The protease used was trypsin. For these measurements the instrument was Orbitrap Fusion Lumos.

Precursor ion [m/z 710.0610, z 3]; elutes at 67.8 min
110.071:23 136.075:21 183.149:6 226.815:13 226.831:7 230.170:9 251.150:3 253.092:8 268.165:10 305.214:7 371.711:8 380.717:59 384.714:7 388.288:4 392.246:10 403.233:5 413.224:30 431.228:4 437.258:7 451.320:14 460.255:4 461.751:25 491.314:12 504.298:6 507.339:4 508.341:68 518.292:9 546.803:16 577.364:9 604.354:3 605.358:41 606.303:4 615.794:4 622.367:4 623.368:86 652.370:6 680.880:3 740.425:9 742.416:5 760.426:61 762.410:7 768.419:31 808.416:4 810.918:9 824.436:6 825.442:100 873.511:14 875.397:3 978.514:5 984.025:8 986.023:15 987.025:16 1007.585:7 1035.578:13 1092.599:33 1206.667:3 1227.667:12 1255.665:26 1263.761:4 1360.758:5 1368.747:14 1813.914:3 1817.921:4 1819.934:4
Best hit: (tmtpro)-SVNYGPLGYIHN(deam)GK(tmtpro)
Probability correct: 0.99
Bond coverage: 12 of 13; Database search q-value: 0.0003; Order not fixed by the main ion series: P6-L7
Labelled peaks:
immonium H	110.071
immonium Y	136.075
internal-IH	251.150
internal-HN(deam)	253.092
internal-GPL	268.165
intact tag	305.214
y4^2	380.717
b1	392.246
internal-YGPL	431.228
y5^2	437.258
y1	451.320
b2	491.314
y2	508.341
a3	577.364
b3	605.358
y3	623.368
y9^2	652.370
y10^2	680.880
a4	740.425
y4-H2O	742.416
y4	760.426
y11^2	762.410
b4	768.419
b5-NH3	808.416
b12^2	810.918
b5	825.442
y5	873.511
a7	1007.585
b7	1035.578
b8	1092.599
a9	1227.667
b9	1255.665
y10	1360.758
b10	1368.747